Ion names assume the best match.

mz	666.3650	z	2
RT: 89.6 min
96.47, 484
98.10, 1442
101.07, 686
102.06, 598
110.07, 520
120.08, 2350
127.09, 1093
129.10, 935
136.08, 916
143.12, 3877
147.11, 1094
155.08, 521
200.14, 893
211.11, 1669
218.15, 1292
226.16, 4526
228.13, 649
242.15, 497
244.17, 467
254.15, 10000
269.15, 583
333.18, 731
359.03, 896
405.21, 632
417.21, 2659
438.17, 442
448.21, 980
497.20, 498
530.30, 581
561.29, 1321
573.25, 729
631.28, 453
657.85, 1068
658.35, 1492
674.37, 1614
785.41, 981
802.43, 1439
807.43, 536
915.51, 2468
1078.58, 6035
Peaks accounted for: 98.10 -> a1; 101.07 -> Q immonium; 129.10 -> y1-H2O; 136.08 -> Y immonium; 147.11 -> y1; 200.14 -> y2-H2O; 218.15 -> y2; 226.16 -> a2; 242.15 -> int(LQ); 254.15 -> b2; 333.18 -> y3; 405.21 -> int(QYL); 417.21 -> b3; 448.21 -> y4; 530.30 -> b4; 561.29 -> y5; 657.85 -> precursor-NH3 2+; 658.35 -> b5; 674.37 -> y6; 785.41 -> y7-NH3; 802.43 -> y7; 915.51 -> y8; 1078.58 -> y9
Potential peptides:
1. (+26.02)-VQYLQILDDAK [90%]
Precursor error: +1.6 ppm | Cleavages seen: 9 of 10 | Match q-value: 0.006 | Taxon: Pristionchus pacificus | Neutral mass: 1330.715 Da

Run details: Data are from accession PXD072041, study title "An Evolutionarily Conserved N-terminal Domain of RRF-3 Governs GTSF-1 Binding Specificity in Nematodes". Organisms in this study: Caenorhabditis briggsae and Pristionchus pacificus. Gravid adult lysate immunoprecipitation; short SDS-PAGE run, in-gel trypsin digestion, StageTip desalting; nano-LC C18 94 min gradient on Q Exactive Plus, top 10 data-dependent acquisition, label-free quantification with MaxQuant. Experimental condition: material: whole animals (gravid adults); genotype: wild type; treatment: IgG control (rabbit IgG); time: adult; extract: immunoprecipitation. Protease: trypsin. The instrument was Q Exactive Plus, and the fragmentation method was HCD.